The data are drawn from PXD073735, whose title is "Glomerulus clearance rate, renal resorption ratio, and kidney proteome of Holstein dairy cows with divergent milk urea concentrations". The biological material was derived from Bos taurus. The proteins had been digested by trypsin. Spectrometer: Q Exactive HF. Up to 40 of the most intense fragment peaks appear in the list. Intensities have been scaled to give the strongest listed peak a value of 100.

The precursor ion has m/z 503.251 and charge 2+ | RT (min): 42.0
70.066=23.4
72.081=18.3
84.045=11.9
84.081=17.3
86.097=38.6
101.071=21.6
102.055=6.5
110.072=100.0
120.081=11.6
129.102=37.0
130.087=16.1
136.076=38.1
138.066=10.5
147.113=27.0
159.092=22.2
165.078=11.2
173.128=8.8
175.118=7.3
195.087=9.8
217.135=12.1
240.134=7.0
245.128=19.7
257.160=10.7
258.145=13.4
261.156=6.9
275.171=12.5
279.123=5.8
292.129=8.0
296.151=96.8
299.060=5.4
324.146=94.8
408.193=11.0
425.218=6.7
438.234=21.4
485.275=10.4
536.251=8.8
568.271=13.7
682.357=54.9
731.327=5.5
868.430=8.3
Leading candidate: HWPFYQK
Estimated probability: 0.99
Runners-up: none
Modified residues: none
Elemental formula: C51H64N12O10
Theoretical neutral mass: 1004.4868 Da
Explained intensity: 82%
Cleavages seen: 5 of 6
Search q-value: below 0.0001
Measured neutral mass: 1004.487 Da
Order taken from the database: P3-F4
Matched peaks: immonium P at 70.066; immonium Q-NH3 at 84.045; immonium K-NH3 at 84.081; immonium Q at 101.071; immonium H at 110.072; immonium F at 120.081; y1-H2O at 129.102; y1-NH3 at 130.087; immonium Y at 136.076; y1 at 147.113; immonium W at 159.092; internal PF-CO at 217.135; internal PF at 245.128; y2-H2O at 257.160; y2-NH3 at 258.145; y2 at 275.171; internal YQ at 292.129; a2 at 296.151; b2 at 324.146; internal PFY at 408.193; y3 at 438.234; internal PFYQ at 536.251; b4 at 568.271; y5 at 682.357; b5 at 731.327; y6 at 868.430